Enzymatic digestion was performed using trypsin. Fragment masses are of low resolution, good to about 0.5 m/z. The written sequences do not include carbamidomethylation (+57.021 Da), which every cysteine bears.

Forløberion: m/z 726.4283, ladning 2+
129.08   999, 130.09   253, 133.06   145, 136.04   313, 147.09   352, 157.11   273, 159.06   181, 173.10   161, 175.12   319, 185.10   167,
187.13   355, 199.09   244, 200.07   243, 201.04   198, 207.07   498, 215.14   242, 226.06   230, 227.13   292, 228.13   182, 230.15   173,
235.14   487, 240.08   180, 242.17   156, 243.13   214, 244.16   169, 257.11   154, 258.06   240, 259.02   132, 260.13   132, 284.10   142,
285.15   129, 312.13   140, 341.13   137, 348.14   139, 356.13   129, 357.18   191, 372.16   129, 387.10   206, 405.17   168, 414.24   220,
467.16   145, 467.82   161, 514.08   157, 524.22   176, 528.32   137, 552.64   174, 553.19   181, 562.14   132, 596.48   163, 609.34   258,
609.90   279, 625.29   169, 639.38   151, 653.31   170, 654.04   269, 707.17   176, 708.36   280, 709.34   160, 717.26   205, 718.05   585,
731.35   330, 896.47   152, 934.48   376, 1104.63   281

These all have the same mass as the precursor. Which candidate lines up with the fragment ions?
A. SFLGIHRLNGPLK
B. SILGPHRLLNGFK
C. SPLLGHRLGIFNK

A

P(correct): 99%
Peak annotations:
mz,ion
147.09,y1
260.13,y2
357.18,y3
414.24,y4
528.32,y5
934.48,y8
467.82,y8++
1104.63,y10
609.34,y11++
235.14,b2
348.14,b3
405.17,b4
129.08,y1-H2O
242.17,y2-H2O
243.13,y2-NH3
387.10,b4-H2O
207.07,a2
896.47,a8
717.26,precursor-H2O++